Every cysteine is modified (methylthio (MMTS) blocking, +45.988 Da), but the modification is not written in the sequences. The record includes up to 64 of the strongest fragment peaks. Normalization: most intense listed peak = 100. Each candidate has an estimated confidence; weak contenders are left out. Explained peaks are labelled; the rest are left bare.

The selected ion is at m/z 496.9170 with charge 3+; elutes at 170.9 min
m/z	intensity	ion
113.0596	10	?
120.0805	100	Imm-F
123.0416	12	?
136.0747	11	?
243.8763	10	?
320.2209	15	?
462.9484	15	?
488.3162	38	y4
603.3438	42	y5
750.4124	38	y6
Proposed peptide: EDFFTVFDSLLR (90%)
Precursor mass error: -0.3 ppm
From protein: Poly(A) polymerase (PAP1, P29468)
Taxon: Saccharomyces cerevisiae
Observed mass: 1487.729 Da

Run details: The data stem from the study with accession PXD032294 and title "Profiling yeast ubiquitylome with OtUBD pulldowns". Sample from Saccharomyces cerevisiae. Sample conditions: material: whole cell lysate, affinity pulldown eluate; medium: YPD; time: mid-exponential phase. Digested with trypsin. Spectra from Q Exactive.